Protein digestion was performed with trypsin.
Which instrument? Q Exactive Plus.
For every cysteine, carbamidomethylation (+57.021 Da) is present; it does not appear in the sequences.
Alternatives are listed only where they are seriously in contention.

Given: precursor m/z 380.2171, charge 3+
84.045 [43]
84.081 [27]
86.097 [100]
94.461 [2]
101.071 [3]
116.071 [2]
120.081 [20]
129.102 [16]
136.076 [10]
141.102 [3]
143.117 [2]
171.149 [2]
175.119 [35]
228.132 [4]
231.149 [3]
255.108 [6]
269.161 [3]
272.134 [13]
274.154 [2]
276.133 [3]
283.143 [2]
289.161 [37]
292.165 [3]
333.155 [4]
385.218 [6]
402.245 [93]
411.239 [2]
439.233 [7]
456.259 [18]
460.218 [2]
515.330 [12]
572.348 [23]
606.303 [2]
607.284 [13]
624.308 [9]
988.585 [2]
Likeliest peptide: KYFQGLLNR, 99%
Modified residues: none
Elemental formula: C53H83N15O13
Error: -0.0 ppm
Intensity explained: 88%
Cleavages seen: 7 of 8
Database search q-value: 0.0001
Assignments:
84.045 [43] <immonium Q-NH3>
84.081 [27] <immonium K-NH3>
86.097 [100] <immonium L/I>
94.461 [2] <?>
101.071 [3] <immonium Q>
116.071 [2] <?>
120.081 [20] <immonium F>
129.102 [16] <?>
136.076 [10] <immonium Y>
141.102 [3] <?>
143.117 [2] <?>
171.149 [2] <?>
175.119 [35] <y1>
228.132 [4] <internal-LN>
231.149 [3] <?>
255.108 [6] <?>
269.161 [3] <?>
272.134 [13] <y2-NH3>
274.154 [2] <b2-H2O>
276.133 [3] <internal-FQ>
283.143 [2] <?>
289.161 [37] <y2>
292.165 [3] <b2>
333.155 [4] <internal-FQG>
385.218 [6] <y3-NH3>
402.245 [93] <y3>
411.239 [2] <a3>
439.233 [7] <b3>
456.259 [18] <?>
460.218 [2] <?>
515.330 [12] <y4>
572.348 [23] <y5>
606.303 [2] <b5-H2O>
607.284 [13] <b5-NH3>
624.308 [9] <b5>
988.585 [2] <?>